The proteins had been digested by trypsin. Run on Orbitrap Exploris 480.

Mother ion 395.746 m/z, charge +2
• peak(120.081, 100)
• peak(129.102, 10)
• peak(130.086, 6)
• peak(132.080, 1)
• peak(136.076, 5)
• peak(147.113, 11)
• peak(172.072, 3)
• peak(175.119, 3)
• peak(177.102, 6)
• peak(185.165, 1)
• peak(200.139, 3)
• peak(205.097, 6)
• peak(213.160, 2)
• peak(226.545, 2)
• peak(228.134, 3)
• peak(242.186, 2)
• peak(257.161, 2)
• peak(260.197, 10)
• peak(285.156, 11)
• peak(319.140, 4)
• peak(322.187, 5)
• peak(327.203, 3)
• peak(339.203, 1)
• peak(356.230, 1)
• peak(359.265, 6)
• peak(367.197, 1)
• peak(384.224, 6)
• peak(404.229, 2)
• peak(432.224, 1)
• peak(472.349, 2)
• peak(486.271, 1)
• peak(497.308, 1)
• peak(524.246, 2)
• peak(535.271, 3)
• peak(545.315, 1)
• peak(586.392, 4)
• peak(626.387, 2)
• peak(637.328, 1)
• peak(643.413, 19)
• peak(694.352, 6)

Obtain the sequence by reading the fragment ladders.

Precursor neutral mass is 789.477 Da (m/z 395.746, charge state 2+).

y series from the C-terminal end, starting value H2O + H+ (19.018):
y1 147.113: +128.095 = K
y2 260.197: +113.084 = L/I
y3 359.265: +99.068 = V
y4 472.349: +113.084 = L/I
y5 586.392: +114.043 = N
y6 643.413: +57.021 = G
What is left from the last y ion to MH+: 147.07 = F

b series, read from the N-terminus, beginning at a proton (1.007):
b2 205.097: +204.090 = a gap consistent with F + G
b3 319.140: +114.043 = N
b4 432.224: +113.084 = L/I
MH+ less water exceeds the last b ion by 340.25, corresponding to an unread stretch

The match is FGNIVLK (calculated mass 789.475 Da). The ladders do not distinguish L from I.

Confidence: 0.99
What each peak is:
ion	m/z
F immonium	120.081
y1-H2O	129.102
y1-NH3	130.086
y1	147.113
int GN	172.072
a2	177.102
int IV-CO	185.165
int NI-CO	200.139
b2	205.097
int IV	213.160
int NI	228.134
y2-H2O	242.186
y2	260.197
int GNI	285.156
b3	319.140
int NIV	327.203
y3	359.265
int GNIV	384.224
a4	404.229
b4	432.224
y4	472.349
y5	586.392
y6-NH3	626.387
y6	643.413